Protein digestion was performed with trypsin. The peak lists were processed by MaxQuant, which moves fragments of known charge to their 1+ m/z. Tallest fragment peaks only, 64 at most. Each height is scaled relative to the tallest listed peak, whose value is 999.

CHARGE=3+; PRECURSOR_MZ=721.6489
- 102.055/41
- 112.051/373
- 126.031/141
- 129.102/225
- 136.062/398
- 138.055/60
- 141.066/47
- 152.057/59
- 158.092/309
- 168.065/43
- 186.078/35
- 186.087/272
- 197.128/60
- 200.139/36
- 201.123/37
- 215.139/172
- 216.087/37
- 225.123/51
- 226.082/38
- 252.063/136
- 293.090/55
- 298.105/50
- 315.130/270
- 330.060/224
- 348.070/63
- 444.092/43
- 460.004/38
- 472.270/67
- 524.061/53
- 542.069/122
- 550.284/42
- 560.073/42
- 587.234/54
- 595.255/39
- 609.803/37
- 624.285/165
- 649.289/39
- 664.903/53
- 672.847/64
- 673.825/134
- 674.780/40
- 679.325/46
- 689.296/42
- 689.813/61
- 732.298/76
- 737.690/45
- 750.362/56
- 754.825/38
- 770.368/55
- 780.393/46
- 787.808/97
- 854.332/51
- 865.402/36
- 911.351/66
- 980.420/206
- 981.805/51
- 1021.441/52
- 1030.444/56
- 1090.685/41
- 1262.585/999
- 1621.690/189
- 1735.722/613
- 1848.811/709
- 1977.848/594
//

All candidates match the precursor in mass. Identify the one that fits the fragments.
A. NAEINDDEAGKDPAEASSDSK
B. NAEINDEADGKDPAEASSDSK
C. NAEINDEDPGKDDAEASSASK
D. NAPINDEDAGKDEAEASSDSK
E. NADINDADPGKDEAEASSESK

The peptide is NAEINDEDPGKDDAEASSASK (C). b and y ions matched: 7 for A, 6 for B, 11 for C, 2 for D and 2 for E.

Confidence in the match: 0.99
Assignments: y13+ at 1262.585 | y18+ at 1848.811 | y17+ at 1735.722 | y19+ at 1977.848 | a2+ at 158.092 | b2+ at 186.087 | b3+ at 315.130 | y1-H2O+ at 129.102 | y10+ at 980.420 | y16+ at 1621.690 | y8+ at 750.362 | b3-NH3+ at 298.105 | y7+ at 679.325 | y6+ at 550.284 | Imm-E at 102.055